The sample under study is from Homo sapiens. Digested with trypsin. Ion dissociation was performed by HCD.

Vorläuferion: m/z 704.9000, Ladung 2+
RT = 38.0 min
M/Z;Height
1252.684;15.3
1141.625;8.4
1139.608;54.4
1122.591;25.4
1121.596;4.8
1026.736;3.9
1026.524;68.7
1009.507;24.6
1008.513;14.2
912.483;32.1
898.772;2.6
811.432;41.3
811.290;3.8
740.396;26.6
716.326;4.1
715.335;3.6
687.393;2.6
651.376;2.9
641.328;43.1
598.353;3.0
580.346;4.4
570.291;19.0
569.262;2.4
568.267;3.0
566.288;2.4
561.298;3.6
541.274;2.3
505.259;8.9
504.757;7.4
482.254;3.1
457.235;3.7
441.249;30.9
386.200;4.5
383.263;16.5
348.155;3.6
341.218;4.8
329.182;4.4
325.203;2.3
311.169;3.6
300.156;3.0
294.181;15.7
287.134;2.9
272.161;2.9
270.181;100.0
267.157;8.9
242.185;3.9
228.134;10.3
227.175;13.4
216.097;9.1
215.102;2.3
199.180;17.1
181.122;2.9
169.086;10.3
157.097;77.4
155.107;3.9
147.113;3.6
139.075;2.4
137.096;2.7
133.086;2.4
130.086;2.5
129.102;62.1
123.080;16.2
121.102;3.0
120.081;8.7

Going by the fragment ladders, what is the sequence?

The precursor appears at m/z 704.9000 with charge 2+; its neutral mass is 1407.785 Da.

y series from the C-terminal end, starting value H2O + H+ (19.018):
y1 147.113: +128.095 = K
y2 294.181: +147.068 = F
y3 441.249: +147.068 = F
y4 570.291: +129.042 = E
y5 641.328: +71.037 = A
y6 740.396: +99.068 = V
y7 811.432: +71.036 = A
y8 912.483: +101.051 = T
y9 1026.524: +114.041 = N
y10 1139.608: +113.084 = L/I
y11 1252.684: +113.076 = L/I
What remains between the final y ion and the whole peptide (MH+)? 156.11 = a gap that may be R, or G + V (this step gives no order)

Start at 1.007 (a proton) and follow the b series from the N-terminus:
b ion 157.097: +156.090 = a gap that may be R, or G + V (this step gives no order)
b ion 270.181: +113.084 = L/I
b ion 383.263: +113.082 = L/I
b ion 598.353: +215.090 = a gap that may be N + T, or Q + S (this step gives no order)

So far the sequence reads <gap 156.090>LLNTAVAEFFK, with masses in place of the unread parts. Read L as L or I.

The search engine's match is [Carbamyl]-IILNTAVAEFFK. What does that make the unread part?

[Carbamyl]-I weighs 156.090, for the gap of 156.090.
Peptide mass: 1407.776 Da (calculated).

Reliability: near certain
Labelled peaks: {"imm. F": 120.081, "a1": 129.102, "y1-NH3": 130.086, "y1": 147.113, "b1": 157.097, "internal IL-CO": 199.180, "internal NT": 216.097, "internal IL": 227.175, "internal LN": 228.134, "a2": 242.185, "b2": 270.181, "internal TAV": 272.161, "internal NTA": 287.134, "y2": 294.181, "internal VAE": 300.156, "internal LNT-H2O": 311.169, "internal LNT": 329.182, "internal ILN": 341.218, "internal AEF": 348.155, "b3": 383.263, "internal NTAV": 386.200, "y3": 441.249, "y9-H2O^2": 504.757, "y9-H2O^2 isotope": 505.259, "y10-H2O^2": 561.298, "y4": 570.291, "b5-H2O": 580.346, "b5": 598.353, "y5": 641.328, "b6-H2O": 651.376, "y6": 740.396, "y7": 811.432, "y8": 912.483, "y9-H2O": 1008.513, "y9": 1026.524, "y10-H2O": 1121.596, "y10-NH3": 1122.591, "y10": 1139.608, "y11": 1252.684}